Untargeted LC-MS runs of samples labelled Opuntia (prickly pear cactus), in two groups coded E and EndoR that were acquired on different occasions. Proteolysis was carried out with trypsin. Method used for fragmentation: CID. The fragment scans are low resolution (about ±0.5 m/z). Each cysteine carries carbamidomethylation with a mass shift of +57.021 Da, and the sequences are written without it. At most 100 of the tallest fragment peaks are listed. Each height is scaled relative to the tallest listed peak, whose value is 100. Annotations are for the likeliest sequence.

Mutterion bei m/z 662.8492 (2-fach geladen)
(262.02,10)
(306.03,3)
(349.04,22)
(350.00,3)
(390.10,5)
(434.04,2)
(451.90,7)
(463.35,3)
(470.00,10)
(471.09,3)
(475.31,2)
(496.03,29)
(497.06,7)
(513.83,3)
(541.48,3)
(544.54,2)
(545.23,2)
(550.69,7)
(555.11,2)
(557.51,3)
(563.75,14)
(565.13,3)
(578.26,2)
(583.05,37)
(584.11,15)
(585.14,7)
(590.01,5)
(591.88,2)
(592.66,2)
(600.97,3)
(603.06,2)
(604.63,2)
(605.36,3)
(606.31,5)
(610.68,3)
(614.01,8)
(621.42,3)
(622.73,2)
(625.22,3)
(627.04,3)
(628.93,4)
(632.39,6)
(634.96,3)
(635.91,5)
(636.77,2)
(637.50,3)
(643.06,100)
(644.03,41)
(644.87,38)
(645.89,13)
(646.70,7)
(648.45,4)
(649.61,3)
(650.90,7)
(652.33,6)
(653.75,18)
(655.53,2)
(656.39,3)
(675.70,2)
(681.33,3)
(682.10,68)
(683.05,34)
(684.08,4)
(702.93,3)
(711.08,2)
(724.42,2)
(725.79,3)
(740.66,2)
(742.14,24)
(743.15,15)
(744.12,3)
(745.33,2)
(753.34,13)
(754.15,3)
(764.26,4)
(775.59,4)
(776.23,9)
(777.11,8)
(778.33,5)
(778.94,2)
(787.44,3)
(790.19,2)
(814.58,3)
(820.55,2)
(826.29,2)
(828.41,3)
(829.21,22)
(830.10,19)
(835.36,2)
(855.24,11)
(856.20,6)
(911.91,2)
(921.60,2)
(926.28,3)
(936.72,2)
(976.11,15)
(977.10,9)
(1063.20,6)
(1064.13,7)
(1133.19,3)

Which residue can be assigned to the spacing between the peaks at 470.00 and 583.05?
Subtraction gives 113.05, which matches the residue mass of leucine or isoleucine (L/I) (113.08).

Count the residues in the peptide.
Number of residues: 12.

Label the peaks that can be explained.
mz,ion
262.02,y2
349.04,y3
496.03,y4
643.06,y5
742.14,y6
855.24,y7
926.28,y8
470.00,b5
583.05,b6
682.10,b7
829.21,b8
451.90,b5-18
565.13,b6-18
555.11,a6
653.75,precursor-18^2
471.09,b5 M+1
497.06,y4 M+1
584.11,b6 M+1
644.03,y5 M+1
683.05,b7 M+1
856.20,y7 M+1

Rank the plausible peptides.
{"(-17.03)-QLSSALVFFSSR": "99%"}

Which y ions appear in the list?
y2, y3, y4, y5, y6, y7 and y8.

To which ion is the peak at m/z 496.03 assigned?
mz=496.03; ion=y4; description=the last 4 residues (FSSR), charge 1+